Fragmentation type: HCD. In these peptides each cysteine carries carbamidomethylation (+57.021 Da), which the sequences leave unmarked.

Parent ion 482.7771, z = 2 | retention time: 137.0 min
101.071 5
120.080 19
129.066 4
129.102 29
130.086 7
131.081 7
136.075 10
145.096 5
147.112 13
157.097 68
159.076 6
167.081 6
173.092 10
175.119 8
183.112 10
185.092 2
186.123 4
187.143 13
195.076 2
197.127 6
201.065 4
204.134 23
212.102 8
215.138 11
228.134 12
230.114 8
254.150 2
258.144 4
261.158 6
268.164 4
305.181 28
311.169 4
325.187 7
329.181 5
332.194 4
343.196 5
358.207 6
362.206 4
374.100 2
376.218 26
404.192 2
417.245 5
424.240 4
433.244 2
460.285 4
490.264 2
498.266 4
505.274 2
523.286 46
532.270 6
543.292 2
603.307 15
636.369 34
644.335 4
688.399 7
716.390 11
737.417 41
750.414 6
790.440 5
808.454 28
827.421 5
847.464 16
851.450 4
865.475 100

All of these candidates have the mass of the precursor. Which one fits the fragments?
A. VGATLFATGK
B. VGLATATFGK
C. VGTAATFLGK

Option A: VGATLFATGK.

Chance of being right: 0.99
Marked peaks: 865.475 = y9; 157.097 = b2; 523.286 = y5; 737.417 = y7; 636.369 = y6; 129.102 = a2; 305.181 = y3; 808.454 = y8; 376.218 = y4; 204.134 = y2; 120.080 = Imm-F; 847.464 = y9-H2O; 147.112 = y1; 187.143 = int TL-CO; 228.134 = b3; 215.138 = int TL; 173.092 = int AT; 230.114 = int GAT; 212.102 = int GAT-H2O; 130.086 = y1-NH3; 131.081 = int TG-CO; 197.127 = int TL-H2O; 358.207 = y4-H2O; 261.158 = int LF; 159.076 = int TG; 329.181 = b4; 790.440 = y8-H2O; 145.096 = int AT-CO; 101.071 = int GA-CO; 343.196 = int GATL; 311.169 = b4-H2O; 424.240 = y9-H2O++; 129.066 = int GA; 186.123 = y2-H2O; 362.206 = int TLF; 332.194 = int LFA; 433.244 = y9++; 505.274 = y5-H2O